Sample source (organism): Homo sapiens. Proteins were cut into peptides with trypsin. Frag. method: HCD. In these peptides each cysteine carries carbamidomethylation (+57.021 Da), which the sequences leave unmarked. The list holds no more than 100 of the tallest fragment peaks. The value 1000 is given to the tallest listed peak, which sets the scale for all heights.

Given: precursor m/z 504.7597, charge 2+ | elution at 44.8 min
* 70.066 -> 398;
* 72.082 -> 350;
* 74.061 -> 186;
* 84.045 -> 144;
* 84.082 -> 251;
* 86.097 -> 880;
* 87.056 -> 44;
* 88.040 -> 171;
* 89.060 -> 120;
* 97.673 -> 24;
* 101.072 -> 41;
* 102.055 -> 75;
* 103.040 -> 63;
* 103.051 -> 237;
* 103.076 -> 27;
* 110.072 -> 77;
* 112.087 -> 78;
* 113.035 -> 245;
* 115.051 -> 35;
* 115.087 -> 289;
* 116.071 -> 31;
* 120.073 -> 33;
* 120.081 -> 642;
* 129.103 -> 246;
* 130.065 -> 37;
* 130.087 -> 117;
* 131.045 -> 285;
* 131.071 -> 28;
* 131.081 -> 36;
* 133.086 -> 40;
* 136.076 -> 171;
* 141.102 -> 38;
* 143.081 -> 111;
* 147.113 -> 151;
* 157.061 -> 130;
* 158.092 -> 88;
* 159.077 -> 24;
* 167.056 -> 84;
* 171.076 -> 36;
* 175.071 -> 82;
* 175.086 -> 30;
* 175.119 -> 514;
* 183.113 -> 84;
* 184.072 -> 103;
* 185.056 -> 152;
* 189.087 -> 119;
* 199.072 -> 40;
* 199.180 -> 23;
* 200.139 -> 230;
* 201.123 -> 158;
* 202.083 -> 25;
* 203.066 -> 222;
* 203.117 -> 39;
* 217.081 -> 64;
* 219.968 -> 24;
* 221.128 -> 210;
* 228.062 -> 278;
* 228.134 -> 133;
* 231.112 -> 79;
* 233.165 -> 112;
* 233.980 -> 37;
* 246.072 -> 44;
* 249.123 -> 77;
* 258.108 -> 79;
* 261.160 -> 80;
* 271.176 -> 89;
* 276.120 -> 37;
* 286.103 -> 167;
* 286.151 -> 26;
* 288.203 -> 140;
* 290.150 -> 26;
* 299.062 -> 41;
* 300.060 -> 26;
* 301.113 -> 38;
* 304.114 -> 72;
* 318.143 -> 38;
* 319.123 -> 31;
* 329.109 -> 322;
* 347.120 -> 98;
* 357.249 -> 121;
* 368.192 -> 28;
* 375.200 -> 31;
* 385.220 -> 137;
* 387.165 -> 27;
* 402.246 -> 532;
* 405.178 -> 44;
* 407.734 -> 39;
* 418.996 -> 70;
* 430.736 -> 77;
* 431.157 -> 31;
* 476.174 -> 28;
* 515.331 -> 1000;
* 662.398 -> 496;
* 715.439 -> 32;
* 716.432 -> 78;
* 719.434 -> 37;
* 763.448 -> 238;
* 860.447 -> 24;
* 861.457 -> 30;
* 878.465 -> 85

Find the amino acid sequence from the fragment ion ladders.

The precursor m/z of 504.7597 at charge 2+ translates to a neutral mass of 1007.505 Da.

y series, C-terminal end first, starting from the mass of water plus a proton (19.018):
y1 175.119: +156.101 = R
y2 288.203: +113.084 = L/I
y3 402.246: +114.043 = N
y4 515.331: +113.085 = L/I
y5 662.398: +147.067 = F
y6 763.448: +101.050 = T
y7 878.465: +115.017 = D
Going from the last y ion to the whole peptide (MH+): 130.05 = S with the terminal +43.01

Beginning at a proton (1.007), read the b ions from the N-terminus:
b1 131.045: +130.038 = S with the terminal +43.01
b2 246.072: +115.027 = D
b3 347.120: +101.048 = T

The peptide matched here is [+43.0058]-SDTFINLR; its mass is calculated as 1007.504 Da. These steps cannot tell L from I.

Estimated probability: 0.99
Fragment assignments:
74.061: imm(T)
86.097: imm(L/I)
87.056: imm(N)
88.040: imm(D)
103.051: a1
112.087: imm(R-NH3)
120.081: imm(F)
131.045: b1
158.092: y1-NH3
175.119: y1
189.087: internal-DT-CO
199.072: internal-DT-H2O
200.139: internal-IN-CO
217.081: internal-DT
221.128: internal-TF-CO
228.062: b2-H2O
228.134: internal-IN
231.112: internal-TF-H2O
233.165: internal-FI-CO
246.072: b2
249.123: internal-TF
261.160: internal-FI
271.176: y2-NH3
288.203: y2
319.123: a3
329.109: b3-H2O
347.120: b3
375.200: internal-FIN
385.220: y3-NH3
402.246: y3
430.736: y7-H2O^2
476.174: b4-H2O
515.331: y4
662.398: y5
763.448: y6
878.465: y7